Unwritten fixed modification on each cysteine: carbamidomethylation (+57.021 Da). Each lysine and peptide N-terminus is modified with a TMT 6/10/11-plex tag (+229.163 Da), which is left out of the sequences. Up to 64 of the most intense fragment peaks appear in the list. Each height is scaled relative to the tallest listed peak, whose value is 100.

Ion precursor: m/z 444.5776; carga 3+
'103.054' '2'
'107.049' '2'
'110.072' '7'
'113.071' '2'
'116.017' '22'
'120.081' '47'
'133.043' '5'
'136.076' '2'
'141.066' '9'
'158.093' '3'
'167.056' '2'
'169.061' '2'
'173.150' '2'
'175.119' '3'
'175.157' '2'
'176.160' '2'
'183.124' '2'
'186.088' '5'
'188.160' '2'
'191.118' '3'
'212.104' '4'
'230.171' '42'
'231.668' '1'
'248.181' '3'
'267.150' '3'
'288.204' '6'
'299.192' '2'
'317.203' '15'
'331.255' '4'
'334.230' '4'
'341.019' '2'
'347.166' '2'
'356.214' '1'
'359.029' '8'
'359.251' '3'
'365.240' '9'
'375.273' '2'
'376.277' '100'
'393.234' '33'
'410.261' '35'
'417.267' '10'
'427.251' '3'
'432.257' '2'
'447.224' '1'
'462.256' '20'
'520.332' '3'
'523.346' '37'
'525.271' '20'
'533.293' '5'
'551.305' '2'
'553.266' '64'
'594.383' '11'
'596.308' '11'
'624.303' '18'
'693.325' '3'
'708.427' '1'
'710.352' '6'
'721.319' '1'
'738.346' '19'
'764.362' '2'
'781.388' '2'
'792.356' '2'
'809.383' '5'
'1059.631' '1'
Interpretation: YCANAFK
Estimated probability: 0.99
Modifications: only the fixed ones
Molecular formula: C55[13C]8H96N12[15N]2O15S
Mass error: +0.0 ppm
Bonds covered: 6 of 6
Protein's organism: Homo sapiens
Observed mass: 1330.711 Da
Identified fragments: 120.081 -> immonium F; 133.043 -> immonium C(cam); 136.076 -> immonium Y; 158.093 -> int. AN-CO; 186.088 -> int. AN; 230.171 -> whole tag; 359.251 -> y1-NH3; 365.240 -> a1; 376.277 -> y1; 393.234 -> b1; 523.346 -> y2; 525.271 -> a2; 553.266 -> b2; 594.383 -> y3; 596.308 -> a3; 624.303 -> b3; 708.427 -> y4; 710.352 -> a4; 721.319 -> b4-NH3; 738.346 -> b4; 781.388 -> a5; 792.356 -> b5-NH3; 809.383 -> b5

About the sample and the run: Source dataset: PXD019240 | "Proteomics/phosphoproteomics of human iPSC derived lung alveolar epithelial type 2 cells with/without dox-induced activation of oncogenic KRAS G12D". Species: Homo sapiens. Proteins were cut into peptides with trypsin. The spectra were recorded on Q Exactive HF-X. Fragment m/z values are singly charged equivalents where a charge could be assigned, and as recorded otherwise.